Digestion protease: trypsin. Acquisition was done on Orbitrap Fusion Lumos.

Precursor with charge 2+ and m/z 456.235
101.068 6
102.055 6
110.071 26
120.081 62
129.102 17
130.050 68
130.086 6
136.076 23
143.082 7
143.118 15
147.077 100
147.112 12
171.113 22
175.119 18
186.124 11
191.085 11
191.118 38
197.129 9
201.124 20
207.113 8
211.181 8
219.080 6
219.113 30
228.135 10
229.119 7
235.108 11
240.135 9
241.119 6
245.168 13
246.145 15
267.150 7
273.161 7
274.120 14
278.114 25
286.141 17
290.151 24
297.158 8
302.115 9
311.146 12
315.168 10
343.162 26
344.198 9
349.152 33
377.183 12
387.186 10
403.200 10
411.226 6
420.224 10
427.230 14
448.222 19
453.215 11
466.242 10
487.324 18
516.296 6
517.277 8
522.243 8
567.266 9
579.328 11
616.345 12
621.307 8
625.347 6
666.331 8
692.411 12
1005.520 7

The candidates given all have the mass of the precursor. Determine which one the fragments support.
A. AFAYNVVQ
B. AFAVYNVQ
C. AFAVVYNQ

The answer is A.

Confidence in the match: 0.99
Assigned peaks:
- y1, 147.077
- y2, 246.145
- b2, 219.113
- b3, 290.151
- b4, 453.215
- b5, 567.266
- b6, 666.331
- y1-NH3, 130.050
- y2-H2O, 228.135
- y2-NH3, 229.119
- a2, 191.118
- int AYN, 349.152
- int YNV, 377.183
- int AYNV, 448.222
- immonium F, 120.081
- immonium Y, 136.076